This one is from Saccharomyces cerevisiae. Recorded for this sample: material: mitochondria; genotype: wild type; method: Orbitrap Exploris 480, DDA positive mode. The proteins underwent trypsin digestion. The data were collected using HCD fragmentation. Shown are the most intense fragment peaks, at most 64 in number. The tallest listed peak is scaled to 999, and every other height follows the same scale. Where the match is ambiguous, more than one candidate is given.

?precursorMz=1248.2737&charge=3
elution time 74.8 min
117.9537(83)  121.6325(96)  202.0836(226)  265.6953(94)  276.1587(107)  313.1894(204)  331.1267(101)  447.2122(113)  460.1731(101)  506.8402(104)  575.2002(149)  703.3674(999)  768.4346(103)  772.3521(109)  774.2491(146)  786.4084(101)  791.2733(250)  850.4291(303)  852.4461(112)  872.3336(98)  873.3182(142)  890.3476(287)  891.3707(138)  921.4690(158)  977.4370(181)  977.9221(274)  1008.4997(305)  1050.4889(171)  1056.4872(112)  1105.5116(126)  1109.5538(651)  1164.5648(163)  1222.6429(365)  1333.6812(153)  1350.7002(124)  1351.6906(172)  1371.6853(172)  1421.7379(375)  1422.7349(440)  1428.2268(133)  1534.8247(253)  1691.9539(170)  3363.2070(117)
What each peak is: {"y2 +EK": 276.1587, "y6": 703.3674, "y7 +F": 850.4291, "y8 +A": 921.4690, "y9 +S": 1008.4997, "y10 +T": 1109.5538, "y11 +I": 1222.6429, "y12 +Q": 1350.7002, "y13 +A": 1421.7379, "y14 +L": 1534.8247, "b2 +NS": 202.0836, "b3 +E": 331.1267, "b4 +E": 460.1731, "b5 +D": 575.2002, "b7 +TD": 791.2733, "b8 +V": 890.3476, "y12-17": 1333.6812, "b7-17": 774.2491, "b8-18": 872.3336, "b8-17": 873.3182, "int LAQ": 313.1894, "y13 iso1": 1422.7349}
Best hit: NSEEDTDVITDKNDVYDVGVLAQITSAFPSKDEK (highly likely, 90%)
Modifications: none
Formula: C160H252N40O63
Calculated mass: 3741.7745 Da
Matched intensity: 68%
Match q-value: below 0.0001
Order not fixed by the main ion series: N1-S2, T6-D7, I9-V20, P29-D32, E33-K34